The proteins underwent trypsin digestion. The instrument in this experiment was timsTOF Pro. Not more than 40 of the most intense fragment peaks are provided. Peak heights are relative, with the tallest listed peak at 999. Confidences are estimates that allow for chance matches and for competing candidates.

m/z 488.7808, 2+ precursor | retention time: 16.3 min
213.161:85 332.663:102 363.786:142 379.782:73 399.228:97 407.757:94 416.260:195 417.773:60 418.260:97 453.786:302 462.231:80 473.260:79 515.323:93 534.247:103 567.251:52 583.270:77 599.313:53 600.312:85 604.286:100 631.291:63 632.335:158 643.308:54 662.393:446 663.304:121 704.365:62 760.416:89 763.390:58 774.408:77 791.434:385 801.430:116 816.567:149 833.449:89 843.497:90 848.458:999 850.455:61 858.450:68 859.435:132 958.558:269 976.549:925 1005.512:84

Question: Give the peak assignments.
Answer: 416.260: y4 | 515.323: y5 +V | 662.393: y6 +F | 791.434: y7 +E | 848.458: y8 +G | 462.231: b4 | 632.335: b6 +VA | 399.228: y4-NH3 | 774.408: y7-NH3 | 976.549: p

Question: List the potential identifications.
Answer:
1. KGEFVAAVR - high, 99%

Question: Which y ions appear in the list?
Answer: y4, y5, y6, y7 and y8.

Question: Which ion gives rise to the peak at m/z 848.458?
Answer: The peak at m/z 848.458 belongs to y8, i.e. the last 8 residues (GEFVAAVR), charge 1+.

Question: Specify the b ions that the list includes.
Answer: b4 and b6.

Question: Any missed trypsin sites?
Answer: Yes; the enzyme missed 1, after K1.